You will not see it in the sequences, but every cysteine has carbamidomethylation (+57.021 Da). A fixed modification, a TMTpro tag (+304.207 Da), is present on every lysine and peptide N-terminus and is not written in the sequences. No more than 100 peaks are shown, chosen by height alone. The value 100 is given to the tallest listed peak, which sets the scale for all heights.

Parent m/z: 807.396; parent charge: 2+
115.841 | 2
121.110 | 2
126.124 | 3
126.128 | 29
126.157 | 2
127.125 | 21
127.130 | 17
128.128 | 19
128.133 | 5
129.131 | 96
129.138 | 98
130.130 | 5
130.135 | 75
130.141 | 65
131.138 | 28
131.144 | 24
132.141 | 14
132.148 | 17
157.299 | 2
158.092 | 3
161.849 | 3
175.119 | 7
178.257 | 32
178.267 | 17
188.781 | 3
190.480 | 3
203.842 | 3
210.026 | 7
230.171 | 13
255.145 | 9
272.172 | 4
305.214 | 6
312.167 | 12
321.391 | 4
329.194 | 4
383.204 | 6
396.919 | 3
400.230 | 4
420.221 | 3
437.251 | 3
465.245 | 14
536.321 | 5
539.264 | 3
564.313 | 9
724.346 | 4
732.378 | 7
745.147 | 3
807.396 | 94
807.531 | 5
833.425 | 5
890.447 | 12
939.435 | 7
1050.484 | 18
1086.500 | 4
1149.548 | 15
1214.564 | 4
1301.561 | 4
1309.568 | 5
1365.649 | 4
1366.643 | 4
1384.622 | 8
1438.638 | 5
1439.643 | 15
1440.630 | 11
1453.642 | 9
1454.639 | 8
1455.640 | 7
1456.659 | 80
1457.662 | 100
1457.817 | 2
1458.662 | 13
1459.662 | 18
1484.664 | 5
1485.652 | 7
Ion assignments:
175.119  y1+
272.172  y2+
329.194  y3+
400.230  y4+
732.378  y7+
833.425  y8+
890.447  y9+
1050.484  y10+
1149.548  y11+
465.245  b1+
564.313  b2+
724.346  b3+
939.435  b6+
1086.500  b7+
1214.564  b8+
158.092  y1-NH3+
255.145  y2-NH3+
312.167  y3-NH3+
383.204  y4-NH3+
437.251  a1+
536.321  a2+
807.396  precursor++
305.214  tag ion
126.124  reporter
126.128  reporter
127.125  reporter
127.130  reporter
128.128  reporter
128.133  reporter
129.131  reporter
129.138  reporter
130.130  reporter
130.135  reporter
130.141  reporter
131.138  reporter
131.144  reporter
132.141  reporter
132.148  reporter
Candidate: CVCGTGFQAGPR
Est. probability: 99%
Intensity explained: 65% | Backbone bonds with an ion: 11 of 11 | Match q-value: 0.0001 | Species: Mus musculus | Measured neutral mass: 1612.777 Da

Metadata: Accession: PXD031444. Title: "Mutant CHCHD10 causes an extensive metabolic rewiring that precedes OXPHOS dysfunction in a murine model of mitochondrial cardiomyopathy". Sample source (organism): Mus musculus. Sample details: material: heart. Digest: trypsin. The fragmentation method was HCD, and the measurements were made on Orbitrap Fusion Lumos.